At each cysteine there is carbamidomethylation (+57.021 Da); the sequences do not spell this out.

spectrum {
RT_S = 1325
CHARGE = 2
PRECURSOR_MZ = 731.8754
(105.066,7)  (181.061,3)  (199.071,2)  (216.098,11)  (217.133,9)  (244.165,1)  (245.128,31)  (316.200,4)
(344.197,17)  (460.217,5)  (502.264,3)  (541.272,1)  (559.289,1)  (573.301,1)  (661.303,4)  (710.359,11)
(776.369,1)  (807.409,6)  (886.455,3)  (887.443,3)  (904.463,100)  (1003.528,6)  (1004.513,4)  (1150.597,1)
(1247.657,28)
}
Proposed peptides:
#1 SQPFVPPHAGSNPK [99%]
Modified residues: none
Formula: C66H99N19O19
Precursor error: -0.1 ppm
Share of listed intensity explained: 91%
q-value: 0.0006
From protein: PiggyBac transposable element-derived protein domain-containing protein (GSPATT00012475001, A0D1N4)
Protein positions: 302-315
Species: Paramecium tetraurelia
Peak labels:
199.071  b2-NH3
216.098  b2
217.133  internal-PF-CO
244.165  y2
245.128  internal-PF
344.197  internal-PFV
460.217  b4
502.264  y5
541.272  b5-H2O
559.289  b5
573.301  y6
710.359  y7
807.409  y8
886.455  y9-H2O
887.443  y9-NH3
904.463  y9
1003.528  y10
1150.597  y11
1247.657  y12

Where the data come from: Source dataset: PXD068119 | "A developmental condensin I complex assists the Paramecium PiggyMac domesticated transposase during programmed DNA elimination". Sample source (organism): Paramecium tetraurelia. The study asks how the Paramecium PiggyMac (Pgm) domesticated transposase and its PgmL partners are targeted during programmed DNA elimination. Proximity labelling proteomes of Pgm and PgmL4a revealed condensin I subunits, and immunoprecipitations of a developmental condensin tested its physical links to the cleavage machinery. The proteins had been digested by trypsin. Spectra from timsTOF Pro 2.